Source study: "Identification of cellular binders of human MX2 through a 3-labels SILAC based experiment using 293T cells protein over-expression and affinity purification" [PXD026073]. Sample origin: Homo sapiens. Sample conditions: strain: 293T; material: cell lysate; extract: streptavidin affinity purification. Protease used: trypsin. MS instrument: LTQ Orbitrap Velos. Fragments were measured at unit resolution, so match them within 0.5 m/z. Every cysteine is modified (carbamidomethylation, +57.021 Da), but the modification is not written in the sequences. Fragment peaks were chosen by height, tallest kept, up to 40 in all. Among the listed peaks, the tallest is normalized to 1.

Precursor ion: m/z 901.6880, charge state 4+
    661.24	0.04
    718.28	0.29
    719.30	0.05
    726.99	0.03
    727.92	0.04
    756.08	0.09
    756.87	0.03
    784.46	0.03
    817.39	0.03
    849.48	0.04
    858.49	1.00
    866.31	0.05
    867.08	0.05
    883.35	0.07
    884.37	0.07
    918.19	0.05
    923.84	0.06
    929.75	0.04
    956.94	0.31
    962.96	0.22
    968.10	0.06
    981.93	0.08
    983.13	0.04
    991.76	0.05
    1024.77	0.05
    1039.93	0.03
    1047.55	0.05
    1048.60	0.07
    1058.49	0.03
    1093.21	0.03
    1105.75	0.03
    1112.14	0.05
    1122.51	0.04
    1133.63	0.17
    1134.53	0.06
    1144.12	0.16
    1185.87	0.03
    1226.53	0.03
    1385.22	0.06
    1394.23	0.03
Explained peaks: nothing assigned
Sequence: no reliable match
Precursor neutral mass: 3602.723 Da